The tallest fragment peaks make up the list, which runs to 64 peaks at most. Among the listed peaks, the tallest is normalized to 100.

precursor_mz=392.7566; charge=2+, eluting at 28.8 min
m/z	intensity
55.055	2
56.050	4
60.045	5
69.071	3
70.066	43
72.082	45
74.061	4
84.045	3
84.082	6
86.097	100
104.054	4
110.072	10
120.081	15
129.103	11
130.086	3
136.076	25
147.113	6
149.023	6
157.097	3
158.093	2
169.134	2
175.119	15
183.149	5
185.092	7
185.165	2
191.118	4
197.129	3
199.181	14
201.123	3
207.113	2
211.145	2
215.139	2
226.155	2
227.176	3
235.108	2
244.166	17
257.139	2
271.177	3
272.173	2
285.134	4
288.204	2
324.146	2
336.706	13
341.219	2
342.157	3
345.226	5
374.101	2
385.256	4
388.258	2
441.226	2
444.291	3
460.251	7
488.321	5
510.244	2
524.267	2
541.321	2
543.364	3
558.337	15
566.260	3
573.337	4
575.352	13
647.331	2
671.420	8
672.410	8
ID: ILNGVIR, high, 95%
Error: +2.5 ppm
Backbone bonds with an ion: 5 of 6
Order not shown by the fragments: G4-V5
Annotated peaks:
ion	m/z
imm(V)	72.08
imm(L/I)	86.10
int. GV-CO	129.10
int. GV	157.10
y1-NH3	158.09
y1	175.12
a2	199.18
b2	227.18
y2-NH3	271.18
y2	288.20
b3	341.22
y4	444.29
y5	558.34
y6	671.42

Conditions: Digestion of the proteins employed trypsin. The peptide ions were fragmented by HCD.